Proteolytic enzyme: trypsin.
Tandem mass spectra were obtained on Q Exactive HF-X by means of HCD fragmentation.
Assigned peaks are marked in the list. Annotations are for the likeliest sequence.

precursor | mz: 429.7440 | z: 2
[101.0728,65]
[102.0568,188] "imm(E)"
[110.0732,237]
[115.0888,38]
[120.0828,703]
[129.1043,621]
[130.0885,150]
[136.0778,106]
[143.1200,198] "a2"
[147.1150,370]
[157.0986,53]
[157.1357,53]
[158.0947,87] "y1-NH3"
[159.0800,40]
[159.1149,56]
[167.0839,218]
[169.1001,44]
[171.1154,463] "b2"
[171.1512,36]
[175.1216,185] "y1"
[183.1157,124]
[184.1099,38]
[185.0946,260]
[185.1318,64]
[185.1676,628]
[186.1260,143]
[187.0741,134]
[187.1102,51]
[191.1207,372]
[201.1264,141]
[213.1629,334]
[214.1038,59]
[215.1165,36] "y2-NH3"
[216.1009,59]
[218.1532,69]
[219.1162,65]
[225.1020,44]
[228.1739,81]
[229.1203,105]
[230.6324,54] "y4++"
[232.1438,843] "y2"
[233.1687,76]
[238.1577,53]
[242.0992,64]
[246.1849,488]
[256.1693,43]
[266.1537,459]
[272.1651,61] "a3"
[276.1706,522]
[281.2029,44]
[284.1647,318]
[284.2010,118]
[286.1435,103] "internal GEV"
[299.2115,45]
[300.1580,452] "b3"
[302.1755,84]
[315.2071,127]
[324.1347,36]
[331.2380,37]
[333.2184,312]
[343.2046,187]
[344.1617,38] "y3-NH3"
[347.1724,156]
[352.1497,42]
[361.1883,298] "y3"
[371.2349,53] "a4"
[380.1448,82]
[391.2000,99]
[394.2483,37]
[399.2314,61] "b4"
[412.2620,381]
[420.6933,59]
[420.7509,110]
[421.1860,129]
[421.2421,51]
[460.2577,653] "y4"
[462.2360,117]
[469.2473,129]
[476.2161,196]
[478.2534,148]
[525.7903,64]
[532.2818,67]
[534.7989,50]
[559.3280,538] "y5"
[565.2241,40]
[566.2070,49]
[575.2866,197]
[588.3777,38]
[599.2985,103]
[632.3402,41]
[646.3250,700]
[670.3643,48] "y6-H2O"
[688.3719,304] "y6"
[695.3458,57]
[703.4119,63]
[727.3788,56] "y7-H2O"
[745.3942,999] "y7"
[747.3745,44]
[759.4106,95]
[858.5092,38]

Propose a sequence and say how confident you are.
LGEVVEGR
Chance of being right: 99%

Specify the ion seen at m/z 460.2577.
m/z 460.2577 represents y4, namely the last 4 residues (VEGR), charge 1+.

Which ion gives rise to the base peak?
The peak at m/z 745.3942 comes from y7, that is, the last 7 residues (GEVVEGR), charge 1+.

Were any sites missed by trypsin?
Zero.